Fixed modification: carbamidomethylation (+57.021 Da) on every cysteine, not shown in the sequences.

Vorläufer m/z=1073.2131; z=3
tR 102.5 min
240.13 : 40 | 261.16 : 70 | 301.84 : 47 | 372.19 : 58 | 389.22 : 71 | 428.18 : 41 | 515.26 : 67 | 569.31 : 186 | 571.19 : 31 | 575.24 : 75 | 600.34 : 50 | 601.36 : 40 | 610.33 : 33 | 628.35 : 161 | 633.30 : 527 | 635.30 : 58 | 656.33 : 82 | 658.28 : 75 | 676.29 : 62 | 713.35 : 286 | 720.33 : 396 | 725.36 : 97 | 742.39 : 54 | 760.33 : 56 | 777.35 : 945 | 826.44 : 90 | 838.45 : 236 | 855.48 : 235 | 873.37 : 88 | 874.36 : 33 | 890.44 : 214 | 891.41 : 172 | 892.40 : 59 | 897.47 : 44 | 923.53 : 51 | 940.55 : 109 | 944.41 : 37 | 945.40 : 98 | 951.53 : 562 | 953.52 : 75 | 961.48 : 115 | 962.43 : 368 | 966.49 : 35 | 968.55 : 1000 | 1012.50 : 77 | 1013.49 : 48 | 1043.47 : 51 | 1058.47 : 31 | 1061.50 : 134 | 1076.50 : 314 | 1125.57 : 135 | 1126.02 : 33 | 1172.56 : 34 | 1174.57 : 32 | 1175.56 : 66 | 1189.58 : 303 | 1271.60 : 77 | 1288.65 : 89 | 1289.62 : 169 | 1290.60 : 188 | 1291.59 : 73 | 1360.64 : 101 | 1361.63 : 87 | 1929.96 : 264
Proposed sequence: [-17.0265]-QKQFINLIPSENFTSQAVLDALGSPM[+15.9949]QNK
Est. probability: 0.99
Next best: none
Mods: cyclisation to pyroglutamate on the N-terminus and oxidation on M26 | Explained intensity: 72% | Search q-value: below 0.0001 | From protein: Serine hydroxymethyltransferase (SMACR_07643, A0A8S8ZYD5) | Protein positions: 96-124 | Species: Sordaria macrospora | Order not shown by the fragments: Q1-K2, Q3-F4, P9-A17, P25-M26, N28-K29
Fragment assignments:
* 240.13 = b(2)
* 261.16 = y(2)
* 372.19 = y(3)-NH3
* 389.22 = y(3)
* 428.18 = internal-PSEN
* 515.26 = b(4)
* 569.31 = y(5)-CH4SO
* 575.24 = internal-PSENF
* 610.33 = b(5)-H2O
* 628.35 = b(5)
* 633.30 = y(5)
* 656.33 = y(6)-CH4SO
* 713.35 = y(7)-CH4SO
* 720.33 = y(6)
* 725.36 = b(6)-NH3
* 742.39 = b(6)
* 760.33 = y(7)-NH3
* 777.35 = y(7)
* 826.44 = y(8)-CH4SO
* 838.45 = b(7)-NH3
* 855.48 = b(7)
* 890.44 = y(8)
* 897.47 = y(9)-CH4SO
* 951.53 = b(8)-NH3
* 961.48 = y(9)
* 968.55 = b(8)
* 1012.50 = y(10)-CH4SO
* 1076.50 = y(10)
* 1172.56 = y(11)-NH3
* 1189.58 = y(11)
* 1288.65 = y(12)
* 1929.96 = b(17)

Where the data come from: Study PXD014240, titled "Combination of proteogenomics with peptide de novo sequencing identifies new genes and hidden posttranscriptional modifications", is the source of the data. The sample under study is from Sordaria macrospora. Recorded for this sample: strain: R19027 (wild type); genotype: wild type; genome: PRJNA391581; material: mycelium; time: 7 days; medium: BMM liquid medium; method: trypsin digestion, pH 8. The peptides result from digestion with trypsin.